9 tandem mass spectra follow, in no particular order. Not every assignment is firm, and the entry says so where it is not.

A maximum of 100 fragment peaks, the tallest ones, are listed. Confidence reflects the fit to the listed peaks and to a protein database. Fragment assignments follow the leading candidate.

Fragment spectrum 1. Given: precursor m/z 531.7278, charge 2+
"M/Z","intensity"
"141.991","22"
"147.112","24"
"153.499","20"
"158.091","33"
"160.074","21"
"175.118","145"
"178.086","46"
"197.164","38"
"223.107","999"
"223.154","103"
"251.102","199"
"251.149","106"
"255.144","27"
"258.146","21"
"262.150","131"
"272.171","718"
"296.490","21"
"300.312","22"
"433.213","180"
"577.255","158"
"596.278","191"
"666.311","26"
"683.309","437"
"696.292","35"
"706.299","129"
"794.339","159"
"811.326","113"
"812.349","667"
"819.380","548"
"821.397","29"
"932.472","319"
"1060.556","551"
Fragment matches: -
Putative IDs: not identified

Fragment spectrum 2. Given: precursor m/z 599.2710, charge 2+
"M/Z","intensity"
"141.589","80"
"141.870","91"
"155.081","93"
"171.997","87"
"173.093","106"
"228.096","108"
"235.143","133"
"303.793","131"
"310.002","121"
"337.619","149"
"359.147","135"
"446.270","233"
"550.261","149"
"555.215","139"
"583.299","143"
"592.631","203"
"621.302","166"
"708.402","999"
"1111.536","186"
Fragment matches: -
Putative IDs: not identified

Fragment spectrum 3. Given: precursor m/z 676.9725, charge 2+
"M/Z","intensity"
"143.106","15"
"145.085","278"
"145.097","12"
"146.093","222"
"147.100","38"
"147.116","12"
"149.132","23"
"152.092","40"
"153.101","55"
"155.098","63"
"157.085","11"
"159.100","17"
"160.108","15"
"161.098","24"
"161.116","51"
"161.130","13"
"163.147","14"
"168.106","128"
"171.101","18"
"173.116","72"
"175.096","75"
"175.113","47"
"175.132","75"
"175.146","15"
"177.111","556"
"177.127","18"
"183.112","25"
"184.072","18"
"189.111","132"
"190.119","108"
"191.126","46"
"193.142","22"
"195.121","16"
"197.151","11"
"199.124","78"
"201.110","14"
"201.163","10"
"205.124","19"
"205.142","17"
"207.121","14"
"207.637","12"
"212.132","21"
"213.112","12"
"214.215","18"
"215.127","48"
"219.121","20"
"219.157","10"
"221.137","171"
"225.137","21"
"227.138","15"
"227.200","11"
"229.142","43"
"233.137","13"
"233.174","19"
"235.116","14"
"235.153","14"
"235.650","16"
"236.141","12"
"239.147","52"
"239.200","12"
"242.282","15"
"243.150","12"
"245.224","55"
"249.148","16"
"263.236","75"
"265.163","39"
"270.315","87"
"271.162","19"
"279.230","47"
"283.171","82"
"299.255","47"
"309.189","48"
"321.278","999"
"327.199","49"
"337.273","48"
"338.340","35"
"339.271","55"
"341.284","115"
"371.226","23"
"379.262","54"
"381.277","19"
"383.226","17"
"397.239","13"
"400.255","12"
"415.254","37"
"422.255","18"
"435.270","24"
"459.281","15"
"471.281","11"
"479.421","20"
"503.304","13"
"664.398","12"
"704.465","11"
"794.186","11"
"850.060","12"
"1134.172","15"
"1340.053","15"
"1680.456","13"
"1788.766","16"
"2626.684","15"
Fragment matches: -
Putative IDs: unknown

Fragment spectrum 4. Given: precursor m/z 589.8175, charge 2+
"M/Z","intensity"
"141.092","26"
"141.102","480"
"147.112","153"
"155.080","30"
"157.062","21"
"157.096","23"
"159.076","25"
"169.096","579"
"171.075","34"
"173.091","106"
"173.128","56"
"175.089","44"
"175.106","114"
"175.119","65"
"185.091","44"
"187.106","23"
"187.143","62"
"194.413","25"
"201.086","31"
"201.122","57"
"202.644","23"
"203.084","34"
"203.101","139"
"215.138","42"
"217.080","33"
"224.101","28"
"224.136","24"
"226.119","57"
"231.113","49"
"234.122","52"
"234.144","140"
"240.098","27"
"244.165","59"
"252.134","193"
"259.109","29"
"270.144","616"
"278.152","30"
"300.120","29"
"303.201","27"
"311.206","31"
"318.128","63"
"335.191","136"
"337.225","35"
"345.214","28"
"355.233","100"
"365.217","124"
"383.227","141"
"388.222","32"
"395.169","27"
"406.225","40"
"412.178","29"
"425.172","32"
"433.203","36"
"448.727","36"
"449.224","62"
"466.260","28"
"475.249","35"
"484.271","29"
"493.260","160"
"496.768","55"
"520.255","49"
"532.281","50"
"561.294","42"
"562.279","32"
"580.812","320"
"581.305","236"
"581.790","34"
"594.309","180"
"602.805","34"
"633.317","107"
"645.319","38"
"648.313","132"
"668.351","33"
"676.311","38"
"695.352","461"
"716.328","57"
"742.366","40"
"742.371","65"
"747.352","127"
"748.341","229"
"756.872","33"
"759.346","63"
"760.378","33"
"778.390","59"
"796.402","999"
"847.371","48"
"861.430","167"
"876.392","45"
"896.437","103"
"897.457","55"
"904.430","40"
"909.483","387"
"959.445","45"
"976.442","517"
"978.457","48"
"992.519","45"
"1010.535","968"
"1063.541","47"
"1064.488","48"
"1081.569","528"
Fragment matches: -
Putative IDs: unassigned

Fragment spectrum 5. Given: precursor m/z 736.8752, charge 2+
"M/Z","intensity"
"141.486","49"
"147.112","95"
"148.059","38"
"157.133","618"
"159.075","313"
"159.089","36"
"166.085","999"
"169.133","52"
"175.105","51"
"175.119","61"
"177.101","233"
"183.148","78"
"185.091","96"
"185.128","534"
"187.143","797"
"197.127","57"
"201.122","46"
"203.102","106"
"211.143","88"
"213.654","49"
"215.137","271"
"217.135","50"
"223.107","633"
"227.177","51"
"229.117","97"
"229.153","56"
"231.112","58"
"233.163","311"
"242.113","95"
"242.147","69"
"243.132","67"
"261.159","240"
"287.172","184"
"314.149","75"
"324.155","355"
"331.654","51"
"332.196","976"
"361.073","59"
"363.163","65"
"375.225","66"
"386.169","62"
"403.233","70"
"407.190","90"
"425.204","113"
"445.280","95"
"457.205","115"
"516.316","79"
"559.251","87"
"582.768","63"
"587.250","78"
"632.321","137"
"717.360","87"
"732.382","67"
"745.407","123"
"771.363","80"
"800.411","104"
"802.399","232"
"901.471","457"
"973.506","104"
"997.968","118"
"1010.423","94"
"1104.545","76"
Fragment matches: -
Putative IDs: no confident match

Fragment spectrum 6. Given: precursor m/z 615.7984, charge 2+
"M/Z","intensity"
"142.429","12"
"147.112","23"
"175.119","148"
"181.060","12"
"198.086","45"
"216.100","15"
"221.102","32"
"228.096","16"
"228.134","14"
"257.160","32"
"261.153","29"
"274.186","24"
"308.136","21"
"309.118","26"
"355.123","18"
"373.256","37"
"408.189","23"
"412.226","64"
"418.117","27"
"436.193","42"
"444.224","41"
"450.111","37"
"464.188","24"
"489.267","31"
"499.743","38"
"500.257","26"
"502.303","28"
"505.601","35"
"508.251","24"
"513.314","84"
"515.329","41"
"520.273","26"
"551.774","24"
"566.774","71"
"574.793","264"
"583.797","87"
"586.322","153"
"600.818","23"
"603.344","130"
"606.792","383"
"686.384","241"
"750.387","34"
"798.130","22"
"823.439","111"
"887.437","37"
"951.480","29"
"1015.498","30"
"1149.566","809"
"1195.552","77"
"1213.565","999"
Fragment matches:
- 175.12: y1
- 198.09: b2-H2O
- 216.10: b2
- 257.16: y2-NH3
- 274.19: y2
- 373.26: y3
- 412.23: y7-CH4SO^2
- 444.22: y7^2
- 464.19: b4-NH3
- 499.74: y8-NH3^2
- 502.30: y4
- 508.25: y8^2
- 551.77: y9^2
- 583.80: p-CH4SO^2
- 586.32: y5-NH3
- 603.34: y5
- 606.79: p-H2O^2
- 686.38: y6-CH4SO
- 750.39: y6
- 823.44: y7-CH4SO
- 887.44: y7
- 1015.50: y8
Putative IDs:
1. QSQHM[Oxidation]TEVVR	0.99
PTMs: oxidation on M5; Chemical formula: C49H83N17O18S; Explained intensity: 38%; Backbone bonds with an ion: 9 of 9; From protein: Cellular tumor antigen p53 (TP53, P04637)

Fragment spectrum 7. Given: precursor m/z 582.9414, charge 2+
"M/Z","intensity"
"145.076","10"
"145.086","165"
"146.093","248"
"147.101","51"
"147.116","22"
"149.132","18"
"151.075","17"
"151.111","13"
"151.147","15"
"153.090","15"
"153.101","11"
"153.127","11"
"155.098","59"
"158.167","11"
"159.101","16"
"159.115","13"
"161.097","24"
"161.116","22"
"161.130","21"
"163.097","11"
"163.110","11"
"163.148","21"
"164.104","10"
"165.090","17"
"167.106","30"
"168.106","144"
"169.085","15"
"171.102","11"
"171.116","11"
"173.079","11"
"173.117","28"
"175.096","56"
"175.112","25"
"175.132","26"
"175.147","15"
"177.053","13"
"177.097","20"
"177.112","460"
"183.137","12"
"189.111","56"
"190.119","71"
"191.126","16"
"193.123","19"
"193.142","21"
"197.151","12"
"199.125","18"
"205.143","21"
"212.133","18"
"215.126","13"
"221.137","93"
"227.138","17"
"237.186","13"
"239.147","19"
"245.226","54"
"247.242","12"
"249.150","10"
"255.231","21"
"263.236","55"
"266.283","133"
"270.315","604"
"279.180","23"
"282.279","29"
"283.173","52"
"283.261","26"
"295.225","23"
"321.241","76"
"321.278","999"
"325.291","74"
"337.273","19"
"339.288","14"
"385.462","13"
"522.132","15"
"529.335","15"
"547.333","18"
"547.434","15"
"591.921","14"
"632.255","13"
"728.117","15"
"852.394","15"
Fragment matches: -
Putative IDs: no confident match

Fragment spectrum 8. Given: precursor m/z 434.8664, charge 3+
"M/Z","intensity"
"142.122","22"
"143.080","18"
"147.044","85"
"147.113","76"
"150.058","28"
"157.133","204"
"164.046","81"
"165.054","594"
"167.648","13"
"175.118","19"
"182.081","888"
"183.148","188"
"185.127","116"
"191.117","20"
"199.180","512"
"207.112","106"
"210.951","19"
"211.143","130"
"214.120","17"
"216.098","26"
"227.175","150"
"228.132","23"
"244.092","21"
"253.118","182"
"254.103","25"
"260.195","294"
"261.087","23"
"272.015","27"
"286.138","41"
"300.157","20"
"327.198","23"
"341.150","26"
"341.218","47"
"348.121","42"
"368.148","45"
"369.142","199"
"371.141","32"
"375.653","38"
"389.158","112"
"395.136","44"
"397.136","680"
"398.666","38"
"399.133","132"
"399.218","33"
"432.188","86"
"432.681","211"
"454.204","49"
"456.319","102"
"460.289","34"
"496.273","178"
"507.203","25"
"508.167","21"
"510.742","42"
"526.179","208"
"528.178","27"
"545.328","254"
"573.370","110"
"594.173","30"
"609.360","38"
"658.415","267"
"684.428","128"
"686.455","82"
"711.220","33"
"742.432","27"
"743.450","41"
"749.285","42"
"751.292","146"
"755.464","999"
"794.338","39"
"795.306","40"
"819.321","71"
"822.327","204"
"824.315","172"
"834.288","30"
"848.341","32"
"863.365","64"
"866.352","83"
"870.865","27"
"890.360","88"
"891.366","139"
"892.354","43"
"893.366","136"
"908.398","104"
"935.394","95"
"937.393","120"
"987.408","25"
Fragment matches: -
Putative IDs: no confident match

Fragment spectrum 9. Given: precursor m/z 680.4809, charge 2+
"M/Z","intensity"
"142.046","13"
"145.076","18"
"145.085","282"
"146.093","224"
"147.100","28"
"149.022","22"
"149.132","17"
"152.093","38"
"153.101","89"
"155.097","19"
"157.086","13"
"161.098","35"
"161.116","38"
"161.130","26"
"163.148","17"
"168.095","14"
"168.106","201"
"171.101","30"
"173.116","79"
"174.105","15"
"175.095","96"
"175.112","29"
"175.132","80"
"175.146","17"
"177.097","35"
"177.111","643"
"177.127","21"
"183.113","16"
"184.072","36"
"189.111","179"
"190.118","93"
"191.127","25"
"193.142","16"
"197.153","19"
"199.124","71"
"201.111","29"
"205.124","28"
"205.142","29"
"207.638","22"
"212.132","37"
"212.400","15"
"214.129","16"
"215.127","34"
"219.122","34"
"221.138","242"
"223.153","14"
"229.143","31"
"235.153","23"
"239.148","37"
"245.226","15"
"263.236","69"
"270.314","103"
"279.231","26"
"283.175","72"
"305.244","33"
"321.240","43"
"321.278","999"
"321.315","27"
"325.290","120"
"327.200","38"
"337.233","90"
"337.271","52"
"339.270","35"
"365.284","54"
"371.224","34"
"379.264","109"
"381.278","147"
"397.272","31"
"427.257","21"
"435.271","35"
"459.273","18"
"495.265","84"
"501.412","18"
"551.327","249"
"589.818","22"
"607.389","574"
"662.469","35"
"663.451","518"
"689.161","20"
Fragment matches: -
Putative IDs: no reliable match

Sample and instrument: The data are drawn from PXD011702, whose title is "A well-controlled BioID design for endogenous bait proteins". Taxon: Homo sapiens. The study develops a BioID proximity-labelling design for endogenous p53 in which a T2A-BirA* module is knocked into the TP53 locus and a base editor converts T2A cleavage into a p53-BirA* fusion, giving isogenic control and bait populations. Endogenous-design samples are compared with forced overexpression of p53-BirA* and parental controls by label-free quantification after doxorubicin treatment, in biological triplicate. Protease for the digest: trypsin. Instrument: Q Exactive. Multiply charged fragments may be listed at their singly charged m/z, since the data were charge-deconvoluted.